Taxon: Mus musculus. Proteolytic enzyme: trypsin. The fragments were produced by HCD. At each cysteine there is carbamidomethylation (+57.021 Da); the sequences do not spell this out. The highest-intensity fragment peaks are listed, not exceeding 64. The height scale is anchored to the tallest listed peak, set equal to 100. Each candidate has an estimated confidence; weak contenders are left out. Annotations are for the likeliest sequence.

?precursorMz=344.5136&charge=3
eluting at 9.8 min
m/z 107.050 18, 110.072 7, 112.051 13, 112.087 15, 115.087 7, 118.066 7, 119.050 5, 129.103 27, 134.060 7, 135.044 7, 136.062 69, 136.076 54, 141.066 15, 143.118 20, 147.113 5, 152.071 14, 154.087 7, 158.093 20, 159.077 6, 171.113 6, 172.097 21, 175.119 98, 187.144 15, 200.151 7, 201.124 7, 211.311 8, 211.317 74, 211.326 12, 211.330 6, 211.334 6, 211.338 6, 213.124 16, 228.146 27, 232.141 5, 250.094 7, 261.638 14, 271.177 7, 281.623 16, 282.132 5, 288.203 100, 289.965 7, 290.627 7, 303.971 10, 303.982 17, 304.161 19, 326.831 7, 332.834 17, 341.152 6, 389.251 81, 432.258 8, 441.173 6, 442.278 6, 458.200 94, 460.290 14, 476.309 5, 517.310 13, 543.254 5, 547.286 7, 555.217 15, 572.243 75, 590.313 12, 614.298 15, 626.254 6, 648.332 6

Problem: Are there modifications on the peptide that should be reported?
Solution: No reportable modification.

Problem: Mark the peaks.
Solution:
- 175.119: y1
- 288.203: y2
- 389.251: y3
- 460.290: y4
- 228.146: b2
- 458.200: b4
- 572.243: b5
- 158.093: y1-17
- 271.177: y2-17
- 442.278: y4-18
- 441.173: b4-17
- 555.217: b5-17
- 626.254: b6-17
- 200.151: a2
- 112.087: immonium R-17

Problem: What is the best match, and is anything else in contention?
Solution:
* RADDNATIR, probability 99%

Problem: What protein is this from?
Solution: Eukaryotic translation initiation factor 3 subunit G (Eif3g, Q9Z1D1), residues 234 to 242.

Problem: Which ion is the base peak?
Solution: Assignment for m/z 288.203: y2, i.e. the last 2 residues (IR), charge 1+.

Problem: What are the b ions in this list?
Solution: b2, b4 and b5.